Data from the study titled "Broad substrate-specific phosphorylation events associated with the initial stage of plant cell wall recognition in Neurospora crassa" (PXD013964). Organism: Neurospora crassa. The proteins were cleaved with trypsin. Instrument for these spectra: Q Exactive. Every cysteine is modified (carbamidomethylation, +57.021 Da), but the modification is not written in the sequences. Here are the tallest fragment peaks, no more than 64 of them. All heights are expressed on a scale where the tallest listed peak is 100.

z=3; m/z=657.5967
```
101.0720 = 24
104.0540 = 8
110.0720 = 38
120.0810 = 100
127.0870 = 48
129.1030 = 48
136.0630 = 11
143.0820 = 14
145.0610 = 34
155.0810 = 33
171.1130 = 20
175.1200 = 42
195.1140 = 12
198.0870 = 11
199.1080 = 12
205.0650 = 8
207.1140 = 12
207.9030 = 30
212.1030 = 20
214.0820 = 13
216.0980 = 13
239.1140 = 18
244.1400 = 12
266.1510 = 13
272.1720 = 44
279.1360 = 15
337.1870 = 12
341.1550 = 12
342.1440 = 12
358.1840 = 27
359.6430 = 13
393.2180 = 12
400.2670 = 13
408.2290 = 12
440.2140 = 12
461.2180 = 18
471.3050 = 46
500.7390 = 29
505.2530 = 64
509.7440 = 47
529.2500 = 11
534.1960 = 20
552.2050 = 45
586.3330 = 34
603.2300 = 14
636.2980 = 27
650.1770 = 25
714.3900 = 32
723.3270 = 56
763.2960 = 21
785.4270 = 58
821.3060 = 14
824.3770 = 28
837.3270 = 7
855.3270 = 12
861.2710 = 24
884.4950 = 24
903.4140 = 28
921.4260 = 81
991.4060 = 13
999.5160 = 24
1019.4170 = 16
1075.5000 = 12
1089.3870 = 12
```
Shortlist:
* SGSQGM(ox)SFGPPTSMFNS(ph)R, near certain
Calculated mass: 1969.7700 Da; Mass error: -0.9 ppm; Protein: MIF4G domain-containing protein (NCU07868, U9WGE0); Species: Neurospora crassa; Residues the ladder does not order: S1-G2, S3-G9, P11-T12, S13-M14, F15-S17
What each peak is:
imm. Q	101.0720
imm. M	104.0540
imm. F	120.0810
b2+	145.0610
y1+	175.1200
b3-H2O+	214.0820
y2-H3PO4+	244.1400
b4-H2O+	342.1440
y3-H3PO4+	358.1840
y8-H3PO4++	461.2180
y4-H3PO4+	505.2530
y9-H3PO4++	509.7440
y4+	603.2300
y5-H3PO4+	636.2980
y6-H3PO4+	723.3270
y6+	821.3060
y7-H3PO4+	824.3770
b9-H2O+	837.3270
b9+	855.3270
y8-H3PO4+	921.4260
y8+	1019.4170
y10-H3PO4+	1075.5000